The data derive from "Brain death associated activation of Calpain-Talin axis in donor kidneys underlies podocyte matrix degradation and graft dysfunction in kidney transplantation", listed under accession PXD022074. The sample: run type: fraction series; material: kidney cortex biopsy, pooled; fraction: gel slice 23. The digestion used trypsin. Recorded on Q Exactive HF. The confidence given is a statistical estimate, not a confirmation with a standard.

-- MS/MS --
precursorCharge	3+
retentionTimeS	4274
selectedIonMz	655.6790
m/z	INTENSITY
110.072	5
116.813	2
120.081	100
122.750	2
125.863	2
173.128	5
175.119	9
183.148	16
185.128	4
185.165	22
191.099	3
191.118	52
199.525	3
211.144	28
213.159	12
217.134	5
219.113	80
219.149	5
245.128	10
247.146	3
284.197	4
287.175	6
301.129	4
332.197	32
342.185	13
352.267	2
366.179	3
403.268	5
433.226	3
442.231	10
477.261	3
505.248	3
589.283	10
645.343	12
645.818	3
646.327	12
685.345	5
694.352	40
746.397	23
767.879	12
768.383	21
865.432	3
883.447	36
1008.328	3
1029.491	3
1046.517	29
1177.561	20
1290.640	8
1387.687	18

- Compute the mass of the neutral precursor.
  That works out to 1964.015 Da: (m/z − 1.00728) × 3.

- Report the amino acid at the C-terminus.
  Arginine (R).

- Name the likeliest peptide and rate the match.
    FALVFPLMYHTWNGIR (prob. 99%)

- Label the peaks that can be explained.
  y1 at 175.119; y5 at 645.343; y6 at 746.397; y7 at 883.447; y7++ at 442.231; y8 at 1046.517; y9 at 1177.561; y9++ at 589.283; y10 at 1290.640; y10++ at 645.818; y11 at 1387.687; y11++ at 694.352; y12++ at 767.879; b2 at 219.113; b3 at 332.197; y7-H2O++ at 433.226; y8-NH3 at 1029.491; y11-H2O++ at 685.345; a2 at 191.118; int PL-CO at 183.148; int AL at 185.128; int LV-CO at 185.165; int PL at 211.144; int LV at 213.159; int FP-CO at 217.134; int VF-CO at 219.149; int FP at 245.128; int VF at 247.146; int ALV at 284.197; int YH at 301.129; int PLM at 342.185; int PLMY at 505.248; imm. H at 110.072; imm. F at 120.081; y12++ iso1 at 768.383

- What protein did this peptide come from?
  Succinate dehydrogenase cytochrome b560 subunit, mitochondrial (SDHC, Q99643), residues 118 to 133.